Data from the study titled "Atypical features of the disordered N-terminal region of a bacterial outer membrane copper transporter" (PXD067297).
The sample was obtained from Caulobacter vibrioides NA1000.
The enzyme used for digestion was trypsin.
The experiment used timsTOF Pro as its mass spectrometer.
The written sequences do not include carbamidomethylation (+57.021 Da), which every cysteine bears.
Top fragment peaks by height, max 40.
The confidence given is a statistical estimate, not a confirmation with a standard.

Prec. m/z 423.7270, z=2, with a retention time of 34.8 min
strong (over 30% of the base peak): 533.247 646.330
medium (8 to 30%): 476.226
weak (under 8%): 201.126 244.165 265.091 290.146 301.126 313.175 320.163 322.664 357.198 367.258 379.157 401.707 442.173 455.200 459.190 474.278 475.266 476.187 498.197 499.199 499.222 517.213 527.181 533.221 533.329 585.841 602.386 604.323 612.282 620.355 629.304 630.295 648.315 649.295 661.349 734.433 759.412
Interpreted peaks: 290.146 y2; 476.226 y3; 533.247 y4; 646.330 y5; 759.412 y6; 201.126 b2; 629.304 y5-NH3
Peptide matches:
- SLLGWDR (prob. 99%)
Modified residues: none
Chemical formula: C38H59N11O11
Calculated monoisotopic mass: 845.4396 Da
Precursor error: -0.1 ppm
Bond coverage: 5 of 6
Precursor neutral mass: 845.439 Da
Termini: one end was not made by the enzyme
Residues the ladder does not order: D6-R7